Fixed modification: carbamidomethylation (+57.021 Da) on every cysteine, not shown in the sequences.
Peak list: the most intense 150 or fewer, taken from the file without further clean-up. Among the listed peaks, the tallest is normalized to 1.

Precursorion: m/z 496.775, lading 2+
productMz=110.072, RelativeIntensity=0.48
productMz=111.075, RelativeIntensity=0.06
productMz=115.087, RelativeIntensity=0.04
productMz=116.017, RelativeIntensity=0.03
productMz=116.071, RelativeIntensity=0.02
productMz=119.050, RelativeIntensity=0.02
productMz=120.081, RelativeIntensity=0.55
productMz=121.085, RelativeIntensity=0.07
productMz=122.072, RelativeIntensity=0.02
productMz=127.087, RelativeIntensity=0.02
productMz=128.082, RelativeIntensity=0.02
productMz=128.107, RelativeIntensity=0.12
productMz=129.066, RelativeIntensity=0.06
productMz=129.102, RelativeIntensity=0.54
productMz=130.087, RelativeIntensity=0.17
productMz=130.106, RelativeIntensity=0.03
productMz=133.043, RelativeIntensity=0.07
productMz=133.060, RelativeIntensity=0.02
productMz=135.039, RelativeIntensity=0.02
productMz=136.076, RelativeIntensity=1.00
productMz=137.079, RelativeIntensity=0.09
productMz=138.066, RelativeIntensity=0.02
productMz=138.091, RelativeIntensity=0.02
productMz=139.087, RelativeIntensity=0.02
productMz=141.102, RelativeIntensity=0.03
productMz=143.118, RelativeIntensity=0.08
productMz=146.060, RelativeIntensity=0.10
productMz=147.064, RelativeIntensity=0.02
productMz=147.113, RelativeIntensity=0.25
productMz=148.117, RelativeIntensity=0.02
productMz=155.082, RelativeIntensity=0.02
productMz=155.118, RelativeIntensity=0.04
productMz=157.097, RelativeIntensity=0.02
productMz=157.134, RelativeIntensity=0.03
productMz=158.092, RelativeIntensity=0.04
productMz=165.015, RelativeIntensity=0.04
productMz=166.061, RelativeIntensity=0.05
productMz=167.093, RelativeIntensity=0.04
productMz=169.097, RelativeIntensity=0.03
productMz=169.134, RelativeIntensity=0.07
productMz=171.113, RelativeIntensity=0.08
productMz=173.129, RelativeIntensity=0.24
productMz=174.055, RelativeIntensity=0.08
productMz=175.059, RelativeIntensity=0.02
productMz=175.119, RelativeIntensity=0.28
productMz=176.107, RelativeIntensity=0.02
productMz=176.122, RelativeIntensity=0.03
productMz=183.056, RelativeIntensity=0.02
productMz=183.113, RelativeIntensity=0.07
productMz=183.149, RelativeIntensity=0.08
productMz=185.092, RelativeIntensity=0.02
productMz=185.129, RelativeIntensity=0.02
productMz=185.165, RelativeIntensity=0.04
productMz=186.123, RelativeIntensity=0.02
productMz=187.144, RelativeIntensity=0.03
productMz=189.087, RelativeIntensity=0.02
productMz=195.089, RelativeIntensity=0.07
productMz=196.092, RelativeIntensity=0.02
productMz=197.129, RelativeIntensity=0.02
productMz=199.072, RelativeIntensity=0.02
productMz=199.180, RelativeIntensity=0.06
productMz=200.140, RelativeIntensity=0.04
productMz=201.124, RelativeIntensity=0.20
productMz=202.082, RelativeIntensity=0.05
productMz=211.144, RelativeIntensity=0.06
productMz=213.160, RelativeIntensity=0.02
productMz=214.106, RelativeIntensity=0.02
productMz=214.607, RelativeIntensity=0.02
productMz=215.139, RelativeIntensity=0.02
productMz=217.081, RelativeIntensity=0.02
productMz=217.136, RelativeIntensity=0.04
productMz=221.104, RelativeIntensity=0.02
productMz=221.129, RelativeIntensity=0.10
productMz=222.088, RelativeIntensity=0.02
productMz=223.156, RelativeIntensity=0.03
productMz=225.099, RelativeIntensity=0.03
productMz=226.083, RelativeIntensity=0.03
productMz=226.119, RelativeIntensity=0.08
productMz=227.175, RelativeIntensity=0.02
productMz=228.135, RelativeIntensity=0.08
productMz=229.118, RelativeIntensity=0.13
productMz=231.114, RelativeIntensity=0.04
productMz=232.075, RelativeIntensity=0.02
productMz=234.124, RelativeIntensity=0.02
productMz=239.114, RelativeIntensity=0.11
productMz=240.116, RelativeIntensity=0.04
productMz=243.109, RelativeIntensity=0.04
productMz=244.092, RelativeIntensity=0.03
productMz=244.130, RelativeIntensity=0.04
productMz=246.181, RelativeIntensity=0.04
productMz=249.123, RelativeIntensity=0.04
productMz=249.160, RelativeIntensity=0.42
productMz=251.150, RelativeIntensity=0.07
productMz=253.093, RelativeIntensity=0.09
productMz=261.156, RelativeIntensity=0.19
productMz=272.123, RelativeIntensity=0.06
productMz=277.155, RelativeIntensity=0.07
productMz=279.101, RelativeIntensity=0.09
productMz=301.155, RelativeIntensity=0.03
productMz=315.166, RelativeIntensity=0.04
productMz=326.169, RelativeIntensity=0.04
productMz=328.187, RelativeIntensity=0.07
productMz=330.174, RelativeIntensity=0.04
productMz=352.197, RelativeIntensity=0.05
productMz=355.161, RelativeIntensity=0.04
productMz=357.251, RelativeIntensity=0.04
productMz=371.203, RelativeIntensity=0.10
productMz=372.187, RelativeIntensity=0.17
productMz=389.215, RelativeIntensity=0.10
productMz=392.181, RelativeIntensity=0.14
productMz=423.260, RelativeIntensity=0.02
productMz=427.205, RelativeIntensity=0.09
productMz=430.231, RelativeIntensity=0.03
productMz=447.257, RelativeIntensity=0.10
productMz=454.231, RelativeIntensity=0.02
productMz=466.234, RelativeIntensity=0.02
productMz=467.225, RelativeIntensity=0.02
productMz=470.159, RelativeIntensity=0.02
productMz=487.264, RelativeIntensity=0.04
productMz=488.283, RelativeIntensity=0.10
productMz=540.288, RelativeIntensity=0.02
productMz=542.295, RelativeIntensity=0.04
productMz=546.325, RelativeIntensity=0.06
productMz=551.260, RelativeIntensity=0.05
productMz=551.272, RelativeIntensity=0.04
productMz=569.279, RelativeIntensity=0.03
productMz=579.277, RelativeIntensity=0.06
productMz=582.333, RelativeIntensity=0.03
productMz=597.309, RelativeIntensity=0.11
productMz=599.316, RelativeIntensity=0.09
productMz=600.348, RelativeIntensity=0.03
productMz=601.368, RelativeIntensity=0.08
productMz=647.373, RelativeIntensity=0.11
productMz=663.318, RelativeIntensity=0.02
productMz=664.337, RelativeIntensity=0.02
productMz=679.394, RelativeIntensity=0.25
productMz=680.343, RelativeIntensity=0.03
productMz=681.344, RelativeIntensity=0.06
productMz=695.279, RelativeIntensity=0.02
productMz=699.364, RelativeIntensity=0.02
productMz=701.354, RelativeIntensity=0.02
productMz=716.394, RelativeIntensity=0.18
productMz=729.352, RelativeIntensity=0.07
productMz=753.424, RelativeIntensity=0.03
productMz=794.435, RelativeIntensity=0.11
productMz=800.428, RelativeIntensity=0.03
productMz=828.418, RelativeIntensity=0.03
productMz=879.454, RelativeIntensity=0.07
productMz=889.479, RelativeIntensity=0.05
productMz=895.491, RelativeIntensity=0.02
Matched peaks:
  147.11 y1+ +K
  261.16 y2+ +N
  389.22 y3+ +Q
  488.28 y4+ +V
  601.37 y5+ +L
  716.39 y6+ +D
  879.45 y7+ +Y
  277.16 b2+ +LY
  392.18 b3+ +D
  129.10 y1-H2O+
  130.09 y1-NH3+
  244.13 y2-NH3+
  371.20 y3-H2O+
  372.19 y3-NH3+
  699.36 y6-NH3+
  249.16 a2+
  328.19 DLV internal
  136.08 Y immonium
  130.11 y1-H2O+ 13C
  137.08 Y immonium 13C
  148.12 y1+ 13C
Leading candidate: LYDLVQNK
Estimated probability: 0.99
Modifications: none
Intensity explained: 34%
Cleavages seen: 7 of 7
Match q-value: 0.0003

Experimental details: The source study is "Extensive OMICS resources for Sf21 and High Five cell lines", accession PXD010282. The study's record names Spodoptera frugiperda and Trichoplusia ni. Sample conditions: strain: Sf21; material: cells; extract: tryptic peptides, high pH reversed-phase prefractionated; method: MaxQuant Andromeda peak list, HCD FTMS. Proteins were proteolysed with trypsin. These are deconvoluted peaks, so an ion of higher charge, the precursor included, can appear at its 1+ m/z.